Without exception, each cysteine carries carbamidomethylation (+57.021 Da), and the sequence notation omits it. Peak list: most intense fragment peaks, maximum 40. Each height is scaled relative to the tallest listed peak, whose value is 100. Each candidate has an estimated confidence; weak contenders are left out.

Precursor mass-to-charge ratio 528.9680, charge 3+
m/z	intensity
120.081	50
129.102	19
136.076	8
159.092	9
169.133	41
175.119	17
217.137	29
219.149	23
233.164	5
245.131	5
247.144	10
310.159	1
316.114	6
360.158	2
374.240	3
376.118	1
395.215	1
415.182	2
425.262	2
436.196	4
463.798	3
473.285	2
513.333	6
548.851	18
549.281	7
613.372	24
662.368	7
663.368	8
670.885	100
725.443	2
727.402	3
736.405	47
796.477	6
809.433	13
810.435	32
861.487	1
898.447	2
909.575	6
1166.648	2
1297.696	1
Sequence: LMDEAVLALRNLAR [99%]
PTMs: none
Molecular formula: C68H121N21O20S
Calculated mass: 1583.8817 Da
Mass error: +0.3 ppm
Bond coverage: 8 of 13
Source protein: Stalled ribosome sensor GCN1 (GCN1, Q92616)
Organism: Homo sapiens
Residues whose order the peaks leave open: L7-R10, N11-A13
Fragment matches: 175.12 [y1] | 217.14 [a2] | 245.13 [b2] | 316.11 [int(DEA)] | 360.16 [b3] | 376.12 [int(MDE)] | 415.18 [int(DEAV)] | 463.80 [y8++] | 473.29 [y4] | 513.33 [y9++] | 548.85 [y10++] | 613.37 [y11++] | 662.37 [y12-NH3++] | 670.89 [y12++] | 725.44 [y6-NH3] | 727.40 [y13-H2O++] | 736.41 [y13++] | 796.48 [y7-NH3]

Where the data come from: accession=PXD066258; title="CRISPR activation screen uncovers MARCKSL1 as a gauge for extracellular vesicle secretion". The biological material was derived from Homo sapiens. The digesting enzyme was trypsin. How were the ions fragmented? By HCD.